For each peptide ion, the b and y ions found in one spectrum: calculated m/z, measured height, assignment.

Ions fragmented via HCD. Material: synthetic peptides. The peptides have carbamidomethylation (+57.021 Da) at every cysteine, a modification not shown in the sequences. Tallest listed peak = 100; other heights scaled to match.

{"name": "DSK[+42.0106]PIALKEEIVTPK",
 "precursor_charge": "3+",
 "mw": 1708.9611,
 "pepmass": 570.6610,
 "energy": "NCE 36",
 "peakList": [[147.113, 27, "y1"], [203.066, 10, "b2"], [244.166, 100, "y2"], [345.213, 27, "y3"], [373.172, 27, "b3"], [384.219, 40, "b7^2+"], [444.282, 7, "y4"], [472.277, 12, "y8^2+"], [557.366, 9, "y5"], [564.337, 14, "y10^2+"], [620.879, 14, "y11^2+"], [669.406, 43, "y12^2+"], [686.408, 11, "y6"], [754.458, 4, "y13^2+"], [782.435, 2, "b14^2+"], [815.451, 31, "y7"], [943.546, 26, "y8"], [1056.630, 17, "y9"], [1127.667, 25, "y10"], [1240.751, 3, "y11"]]}

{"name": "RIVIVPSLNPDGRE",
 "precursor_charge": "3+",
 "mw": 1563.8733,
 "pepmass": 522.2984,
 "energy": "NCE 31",
 "peakList": [[148.060, 3, "y1"], [287.135, 43, "y5^2+"], [291.210, 3, "b5^2+"], [339.737, 3, "b6^2+"], [344.156, 6, "y6^2+"], [361.183, 31, "y3"], [369.261, 6, "b3"], [383.253, 3, "b7^2+"], [444.215, 3, "y8^2+"], [476.210, 12, "y4"], [482.345, 34, "b4"], [492.741, 17, "y9^2+"], [573.263, 100, "y5"], [581.413, 92, "b5"], [687.306, 37, "y6"], [765.498, 38, "b7"], [800.390, 6, "y7"], [878.582, 16, "b8"], [887.422, 6, "y8"], [984.474, 8, "y9"], [992.625, 8, "b9"]]}

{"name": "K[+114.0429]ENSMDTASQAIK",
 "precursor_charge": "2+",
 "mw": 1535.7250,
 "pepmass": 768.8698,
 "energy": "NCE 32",
 "peakList": [[147.113, 38, "y1"], [260.197, 25, "y2"], [331.234, 28, "y3"], [372.188, 41, "b2"], [459.293, 15, "y4"], [460.693, 3, "b7^2+"], [486.231, 22, "b3"], [539.727, 3, "b9^2+"], [546.325, 35, "y5"], [573.263, 10, "b4"], [617.362, 21, "y6"], [639.275, 4, "b11^2+"], [704.303, 10, "b5"], [718.409, 37, "y7"], [819.330, 11, "b6"], [833.436, 50, "y8"], [920.378, 5, "b7"], [964.477, 44, "y9"], [991.415, 8, "b8"], [1051.509, 54, "y10"], [1078.447, 6, "b9"], [1165.552, 100, "y11"], [1206.505, 3, "b10"], [1277.543, 16, "b11"], [1294.594, 32, "y12"]]}

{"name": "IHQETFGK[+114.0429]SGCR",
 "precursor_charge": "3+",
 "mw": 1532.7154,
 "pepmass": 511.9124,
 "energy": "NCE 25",
 "peakList": [[175.119, 3, "y1"], [240.105, 2, "y4^2+"], [251.150, 35, "b2"], [305.153, 2, "b5^2+"], [335.150, 4, "y2"], [361.174, 22, "y5^2+"], [379.209, 6, "b3"], [389.685, 32, "y6^2+"], [392.171, 27, "y3"], [463.219, 15, "y7^2+"], [479.203, 100, "y4"], [508.251, 9, "b4"], [513.743, 9, "y8^2+"], [528.267, 21, "b8^2+"], [571.783, 8, "b9^2+"], [578.264, 6, "y9^2+"], [600.294, 2, "b10^2+"], [609.299, 20, "b5"], [642.294, 29, "y10^2+"], [710.823, 23, "y11^2+"], [721.341, 10, "y5"], [756.367, 13, "b6"], [778.362, 28, "y6"], [813.389, 11, "b7"], [925.431, 6, "y7"], [1026.479, 3, "y8"]]}

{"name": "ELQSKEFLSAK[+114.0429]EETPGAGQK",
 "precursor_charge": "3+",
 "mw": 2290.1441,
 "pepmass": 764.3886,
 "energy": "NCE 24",
 "peakList": [[147.113, 9, "y1"], [243.134, 9, "b2"], [332.193, 12, "y3"], [371.193, 11, "b3"], [403.230, 6, "y4"], [458.225, 6, "b4"], [557.304, 90, "y6"], [579.791, 45, "y10^2+"], [586.320, 6, "b5"], [615.310, 33, "y11^2+"], [658.352, 46, "y7"], [658.826, 46, "y12^2+"], [688.364, 20, "b11^2+"], [715.362, 14, "b6"], [752.886, 17, "b12^2+"], [787.394, 54, "y8"], [788.902, 10, "y14^2+"], [817.407, 12, "b13^2+"], [853.423, 8, "y15^2+"], [862.430, 19, "b7"], [867.931, 26, "b14^2+"], [916.437, 100, "y9"], [960.987, 34, "y17^2+"], [975.515, 48, "b8"], [1025.016, 31, "y18^2+"], [1062.547, 16, "b9"], [1073.027, 9, "b19^2+"], [1133.584, 22, "b10"], [1158.575, 13, "y10"], [1316.644, 9, "y12"]]}

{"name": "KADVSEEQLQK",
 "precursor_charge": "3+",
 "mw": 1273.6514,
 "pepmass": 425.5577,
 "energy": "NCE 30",
 "peakList": [[147.113, 64, "y1"], [200.139, 7, "b2"], [251.137, 1, "b5^2+"], [258.661, 1, "y4^2+"], [275.171, 44, "y2"], [315.166, 43, "b3"], [380.180, 2, "b7^2+"], [388.255, 62, "y3"], [414.235, 100, "b4"], [501.267, 41, "b5"], [516.314, 46, "y4"], [630.309, 59, "b6"], [645.357, 65, "y5"], [759.352, 18, "b7"], [774.399, 25, "y6"], [861.431, 4, "y7"], [887.411, 20, "b8"], [1000.495, 3, "b9"]]}

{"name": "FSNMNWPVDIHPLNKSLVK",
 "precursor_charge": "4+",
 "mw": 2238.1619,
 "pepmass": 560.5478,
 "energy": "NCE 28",
 "peakList": [[147.113, 3, "y1"], [235.108, 4, "b2"], [246.181, 2, "y2"], [349.151, 7, "b3"], [446.297, 1, "y4"], [449.790, 6, "y8^2+"], [480.191, 3, "b4"], [487.293, 30, "y13^3+"], [518.319, 5, "y9^2+"], [549.319, 2, "y14^3+"], [574.861, 6, "y10^2+"], [594.234, 16, "b5"], [632.375, 20, "y11^2+"], [681.909, 25, "y12^2+"], [688.435, 2, "y6"], [730.435, 100, "y13^2+"], [780.313, 5, "b6"], [801.519, 1, "y7"], [823.475, 4, "y14^2+"], [880.496, 2, "y15^2+"], [898.572, 18, "y8"], [1035.631, 4, "y9"], [1148.715, 1, "y10"]]}

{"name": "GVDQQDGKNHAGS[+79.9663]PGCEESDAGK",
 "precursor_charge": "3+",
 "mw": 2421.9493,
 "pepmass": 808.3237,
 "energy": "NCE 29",
 "peakList": [[147.113, 12, "y1"], [157.097, 23, "b2"], [204.134, 20, "y2"], [272.124, 22, "b3"], [275.171, 48, "y3"], [390.198, 5, "y4"], [400.183, 13, "b4"], [477.230, 11, "y5"], [525.214, 33, "y10^2+"], [528.241, 9, "b5"], [540.247, 19, "b10^2+"], [575.765, 28, "b11^2+"], [606.273, 14, "y6"], [643.268, 10, "b6"], [687.775, 6, "b13^2+"], [735.316, 14, "y7"], [764.812, 7, "b15^2+"], [798.293, 7, "y15^2+"], [890.851, 32, "y17^2+"], [895.346, 12, "y8"], [942.428, 7, "b9"], [948.365, 26, "y18^2+"], [952.368, 8, "y9"], [1049.420, 100, "y10"], [1074.900, 18, "b20^2+"], [1076.423, 17, "y20^2+"], [1079.486, 10, "b10"], [1133.937, 17, "y21^2+"], [1273.440, 11, "y12"]]}

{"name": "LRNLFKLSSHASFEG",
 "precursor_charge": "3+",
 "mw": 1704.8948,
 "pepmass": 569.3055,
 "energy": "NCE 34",
 "peakList": [[205.082, 12, "y2"], [270.192, 5, "b2"], [352.150, 7, "y3"], [384.235, 26, "b3"], [386.745, 6, "b6^2+"], [443.287, 29, "b7^2+"], [497.319, 44, "b4"], [530.319, 11, "b9^2+"], [598.849, 100, "b10^2+"], [634.367, 66, "b11^2+"], [644.388, 93, "b5"], [677.883, 81, "b12^2+"], [751.417, 42, "b13^2+"], [772.483, 40, "b6"], [815.939, 9, "b14^2+"], [934.427, 14, "y9"]]}

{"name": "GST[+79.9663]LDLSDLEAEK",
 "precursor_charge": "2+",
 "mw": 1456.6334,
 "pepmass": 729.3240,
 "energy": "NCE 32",
 "peakList": [[145.061, 2, "b2"], [147.113, 12, "y1"], [276.155, 7, "y2"], [326.075, 15, "b3"], [347.193, 20, "y3"], [476.235, 12, "y4"], [554.186, 4, "b5"], [589.319, 20, "y5"], [704.346, 19, "y6"], [791.378, 75, "y7"], [904.462, 61, "y8"], [1019.489, 100, "y9"], [1132.573, 26, "y10"]]}

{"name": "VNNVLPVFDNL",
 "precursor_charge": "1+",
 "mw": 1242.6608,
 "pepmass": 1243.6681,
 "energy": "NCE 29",
 "peakList": [[214.119, 7, "b2"], [246.145, 4, "y2"], [328.162, 28, "b3"], [427.230, 23, "b4"], [508.240, 11, "y4"], [540.314, 14, "b5"], [637.367, 3, "b6"], [704.361, 100, "y6"], [736.435, 5, "b7"], [817.445, 20, "y7"], [883.504, 2, "b8"]]}